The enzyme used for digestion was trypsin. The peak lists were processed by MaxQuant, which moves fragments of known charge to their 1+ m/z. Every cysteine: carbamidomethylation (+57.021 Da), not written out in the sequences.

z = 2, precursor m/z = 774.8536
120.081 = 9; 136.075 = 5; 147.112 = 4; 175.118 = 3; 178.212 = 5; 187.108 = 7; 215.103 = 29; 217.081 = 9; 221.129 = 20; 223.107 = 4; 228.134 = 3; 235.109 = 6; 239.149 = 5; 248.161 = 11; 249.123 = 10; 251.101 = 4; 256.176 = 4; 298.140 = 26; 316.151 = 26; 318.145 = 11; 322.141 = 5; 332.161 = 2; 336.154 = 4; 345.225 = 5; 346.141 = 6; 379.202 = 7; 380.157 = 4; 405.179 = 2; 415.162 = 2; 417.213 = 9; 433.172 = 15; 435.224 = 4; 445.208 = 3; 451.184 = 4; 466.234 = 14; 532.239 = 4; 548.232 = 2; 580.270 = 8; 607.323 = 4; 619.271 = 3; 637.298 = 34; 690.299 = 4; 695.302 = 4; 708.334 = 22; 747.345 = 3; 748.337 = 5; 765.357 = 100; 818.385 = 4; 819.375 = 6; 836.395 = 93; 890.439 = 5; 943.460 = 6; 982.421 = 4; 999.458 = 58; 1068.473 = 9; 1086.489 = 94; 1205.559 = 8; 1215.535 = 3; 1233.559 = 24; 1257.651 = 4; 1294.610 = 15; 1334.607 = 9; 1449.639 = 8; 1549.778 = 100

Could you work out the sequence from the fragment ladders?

The precursor m/z of 774.8536 at charge 2+ translates to a neutral mass of 1547.693 Da.

y-ion ladder, read starting at the C-terminus, from H2O plus a proton (19.018):
y1 147.112: +128.094 = K
y2 248.161: +101.049 = T
y3 379.202: +131.041 = M
y4 466.234: +87.032 = S
y6 637.298: +171.064 = perhaps G + N (order unknown)
y7 708.334: +71.036 = A
y8 765.357: +57.023 = G
y9 836.395: +71.038 = A
y10 999.458: +163.063 = Y
y11 1086.489: +87.031 = S
y12 1233.559: +147.070 = F
y13 1334.607: +101.048 = T
y14 1449.639: +115.032 = D
Last y ion to MH+: 99.06 = V

Here is the b series, read from the N-terminus and starting from a proton (1.007):
b2 215.103: +214.096 = perhaps D + V (order unknown)
b3 316.151: +101.048 = T

That gives VDTFSYAGA(171.064 Da)SMTK; these steps do not settle the rest.

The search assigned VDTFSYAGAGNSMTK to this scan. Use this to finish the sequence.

GN accounts for the 171.064 gap (calc. 171.064).
The whole peptide comes to 1547.693 Da, against 1547.693 measured.

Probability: 0.99
Matched peaks: y8 (765.357); y11 (1086.489); y9 (836.395); y10 (999.458); y6 (637.298); b2 (215.103); b3 (316.151); b3-H2O (298.140); y12 (1233.559); y7 (708.334); int. TF-CO (221.129); y4 (466.234); y2 (248.161); int. TFS-H2O (318.145); int. TF (249.123); y13 (1334.607); immonium F (120.081); int. DT (217.081); y11-H2O (1068.473); y14 (1449.639); a2 (187.108); y3 (379.202); int. FS (235.109); y9-NH3 (819.375); immonium Y (136.075); y8-NH3 (748.337); int. SYA (322.141); b5-H2O (532.239); y1 (147.112); int. SY (251.101); int. DTFS (451.184); y9-H2O (818.385); int. SY-CO (223.107); int. TFS (336.154); b6-H2O (695.302); y8-H2O (747.345); b4-H2O (445.208)